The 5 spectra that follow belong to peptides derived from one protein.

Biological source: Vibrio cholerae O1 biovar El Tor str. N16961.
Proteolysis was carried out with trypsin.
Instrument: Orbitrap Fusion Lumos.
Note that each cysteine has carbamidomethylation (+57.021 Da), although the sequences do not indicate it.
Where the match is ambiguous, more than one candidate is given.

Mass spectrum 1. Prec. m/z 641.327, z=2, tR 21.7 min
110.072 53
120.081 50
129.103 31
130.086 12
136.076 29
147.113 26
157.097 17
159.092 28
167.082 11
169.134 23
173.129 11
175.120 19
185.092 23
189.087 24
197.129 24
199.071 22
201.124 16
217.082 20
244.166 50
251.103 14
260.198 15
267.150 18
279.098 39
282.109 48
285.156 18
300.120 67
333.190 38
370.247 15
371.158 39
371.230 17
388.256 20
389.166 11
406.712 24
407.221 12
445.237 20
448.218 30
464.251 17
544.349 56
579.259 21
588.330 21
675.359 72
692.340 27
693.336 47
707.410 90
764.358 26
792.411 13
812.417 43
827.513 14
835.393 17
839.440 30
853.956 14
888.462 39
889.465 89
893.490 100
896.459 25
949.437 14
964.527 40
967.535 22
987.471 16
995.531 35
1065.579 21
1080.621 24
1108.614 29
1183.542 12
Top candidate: DTTAWYGVQIK (almost certain)
Matched peaks:
* 147.11 = y1
* 260.20 = y2
* 388.26 = y3
* 544.35 = y5
* 707.41 = y6
* 893.49 = y7
* 964.53 = y8
* 1065.58 = y9
* 217.08 = b2
* 389.17 = b4
* 129.10 = y1-H2O
* 130.09 = y1-NH3
* 370.25 = y3-H2O
* 371.23 = y3-NH3
* 199.07 = b2-H2O
* 300.12 = b3-H2O
* 371.16 = b4-H2O
* 189.09 = a2
* 285.16 = internal GVQ
* 448.22 = internal YGVQ
* 136.08 = imm(Y)
* 159.09 = imm(W)
Looks chimeric with: GGVSLRPGDGVIHSWLNR (3+, m/z 640.68): y1 175.12, y4 588.33, y5 675.36, y6 812.42, b9 839.44, b10 896.46, b11 995.53, b12 1108.61

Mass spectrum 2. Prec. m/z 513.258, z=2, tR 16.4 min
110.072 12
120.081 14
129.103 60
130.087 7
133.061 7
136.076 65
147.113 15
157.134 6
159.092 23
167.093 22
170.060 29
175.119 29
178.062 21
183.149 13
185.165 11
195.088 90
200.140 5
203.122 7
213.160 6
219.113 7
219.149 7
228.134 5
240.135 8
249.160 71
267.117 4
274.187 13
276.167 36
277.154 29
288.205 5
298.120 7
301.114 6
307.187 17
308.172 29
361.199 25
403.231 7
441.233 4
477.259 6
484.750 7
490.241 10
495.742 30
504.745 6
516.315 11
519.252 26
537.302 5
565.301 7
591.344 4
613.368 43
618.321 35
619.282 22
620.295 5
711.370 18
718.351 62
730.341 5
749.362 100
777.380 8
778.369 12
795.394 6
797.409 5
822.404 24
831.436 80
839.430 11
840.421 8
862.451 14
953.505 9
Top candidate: GHLVEEWR (highly likely)
Matched peaks:
* 175.12 = y1
* 361.20 = y2
* 490.24 = y3
* 619.28 = y4
* 718.35 = y5
* 831.44 = y6
* 484.75 = y7²⁺
* 195.09 = b2
* 308.17 = b3
* 167.09 = a2
* 504.75 = prec-NH3²⁺
* 110.07 = imm(H)
* 159.09 = imm(W)

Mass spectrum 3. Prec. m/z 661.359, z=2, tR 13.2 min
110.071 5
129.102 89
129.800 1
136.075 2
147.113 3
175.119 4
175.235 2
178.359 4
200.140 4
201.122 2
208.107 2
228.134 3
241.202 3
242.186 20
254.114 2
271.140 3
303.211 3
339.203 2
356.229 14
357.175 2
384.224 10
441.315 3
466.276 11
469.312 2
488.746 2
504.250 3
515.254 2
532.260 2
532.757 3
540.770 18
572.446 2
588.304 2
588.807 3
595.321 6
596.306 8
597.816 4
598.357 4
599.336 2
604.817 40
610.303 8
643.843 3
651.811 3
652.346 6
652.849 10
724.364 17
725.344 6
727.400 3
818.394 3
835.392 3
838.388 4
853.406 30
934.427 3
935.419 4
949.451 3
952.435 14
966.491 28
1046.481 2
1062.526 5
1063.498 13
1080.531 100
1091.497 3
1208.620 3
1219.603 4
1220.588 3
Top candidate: IKNLEEEYRK (almost certain)
Matched peaks:
* 147.11 = y1
* 303.21 = y2
* 466.28 = y3
* 595.32 = y4
* 724.36 = y5
* 853.41 = y6
* 966.49 = y7
* 1080.53 = y8
* 540.77 = y8²⁺
* 1208.62 = y9
* 604.82 = y9²⁺
* 242.19 = b2
* 356.23 = b3
* 469.31 = b4
* 598.36 = b5
* 727.40 = b6
* 588.30 = b9²⁺
* 129.10 = y1-H2O
* 835.39 = y6-H2O
* 1062.53 = y8-H2O
* 1063.50 = y8-NH3
* 532.26 = y8-NH3²⁺
* 596.31 = y9-NH3²⁺
* 339.20 = b3-NH3
* 441.32 = a4
* 652.85 = prec-NH3²⁺
* 200.14 = internal NL-CO
* 228.13 = internal NL
* 357.18 = internal NLE
* 136.08 = imm(Y)
* 532.76 = y8-NH3²⁺ M+1
* 588.81 = b9²⁺ M+1

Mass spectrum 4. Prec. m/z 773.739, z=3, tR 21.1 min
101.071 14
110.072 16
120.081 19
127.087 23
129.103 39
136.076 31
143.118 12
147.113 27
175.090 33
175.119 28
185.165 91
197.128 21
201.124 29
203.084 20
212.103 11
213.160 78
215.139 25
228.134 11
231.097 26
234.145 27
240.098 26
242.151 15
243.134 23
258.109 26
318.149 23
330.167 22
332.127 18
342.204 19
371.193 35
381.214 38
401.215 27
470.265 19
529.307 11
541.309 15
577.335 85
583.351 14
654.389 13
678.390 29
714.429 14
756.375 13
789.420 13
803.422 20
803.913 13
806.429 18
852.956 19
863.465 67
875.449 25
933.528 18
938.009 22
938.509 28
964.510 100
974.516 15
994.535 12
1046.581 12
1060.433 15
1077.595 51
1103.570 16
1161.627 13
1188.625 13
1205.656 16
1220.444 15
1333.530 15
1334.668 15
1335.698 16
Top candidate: AMELGLVNSDKDIYQLKPER (almost certain)
Matched peaks:
* 175.12 = y1
* 401.22 = y3
* 529.31 = y4
* 933.53 = y7
* 1046.58 = y8
* 1161.63 = y9
* 803.42 = y13²⁺
* 852.96 = y14²⁺
* 938.01 = y16²⁺
* 994.54 = y17²⁺
* 203.08 = b2
* 332.13 = b3
* 175.09 = a2
* 101.07 = imm(Q)
* 136.08 = imm(Y)
* 938.51 = y16²⁺ M+1

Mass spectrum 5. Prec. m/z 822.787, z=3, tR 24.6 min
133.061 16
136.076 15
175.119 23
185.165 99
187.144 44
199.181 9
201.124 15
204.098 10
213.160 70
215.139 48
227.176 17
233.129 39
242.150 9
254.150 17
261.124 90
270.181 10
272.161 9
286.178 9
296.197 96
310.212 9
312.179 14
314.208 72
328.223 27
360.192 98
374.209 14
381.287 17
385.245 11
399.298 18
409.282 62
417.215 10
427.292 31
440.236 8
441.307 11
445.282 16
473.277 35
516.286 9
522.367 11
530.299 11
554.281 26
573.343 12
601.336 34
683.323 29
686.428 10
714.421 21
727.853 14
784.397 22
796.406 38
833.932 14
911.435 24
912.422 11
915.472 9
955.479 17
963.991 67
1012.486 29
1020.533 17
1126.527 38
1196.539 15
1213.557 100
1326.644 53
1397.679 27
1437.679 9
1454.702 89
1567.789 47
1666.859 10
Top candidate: LVTILPYVLGALSNTDIENQHR (highly likely)
Matched peaks:
* 175.12 = y1
* 312.18 = y2
* 440.24 = y3
* 554.28 = y4
* 683.32 = y5
* 796.41 = y6
* 911.44 = y7
* 1012.49 = y8
* 1126.53 = y9
* 1213.56 = y10
* 1326.64 = y11
* 1397.68 = y12
* 1454.70 = y13
* 727.85 = y13²⁺
* 1567.79 = y14
* 784.40 = y14²⁺
* 1666.86 = y15
* 833.93 = y15²⁺
* 963.99 = y17²⁺
* 1020.53 = y18²⁺
* 213.16 = b2
* 314.21 = b3
* 427.29 = b4
* 1196.54 = y10-NH3
* 1437.68 = y13-NH3
* 955.48 = y17-NH3²⁺
* 296.20 = b3-H2O
* 409.28 = b4-H2O
* 522.37 = b5-H2O
* 185.17 = a2
* 399.30 = a4
* 187.14 = internal TI-CO
* 199.18 = internal IL-CO
* 201.12 = internal VT
* 215.14 = internal TI
* 227.18 = internal IL
* 233.13 = internal PY-CO
* 242.15 = internal LGA
* 254.15 = internal ALS-H2O
* 261.12 = internal PY
* 270.18 = internal VLG
* 272.16 = internal ALS
* 310.21 = internal TIL-H2O
* 328.22 = internal TIL
* 360.19 = internal PYV
* 374.21 = internal LPY
* 473.28 = internal LPYV
* 530.30 = internal PYVLG
* 601.34 = internal PYVLGA
* 136.08 = imm(Y)

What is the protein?
Plasmid-related protein (VC_0490, Q9KUM5).

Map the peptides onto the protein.
DTTAWYGVQIK (65-75), LVTILPYVLGALSNTDIENQHR (184-205), IKNLEEEYRK (206-215), AMELGLVNSDKDIYQLKPER (241-260), GHLVEEWR (635-642).

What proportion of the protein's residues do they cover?
The covered part amounts to 71 of 653 residues (11%).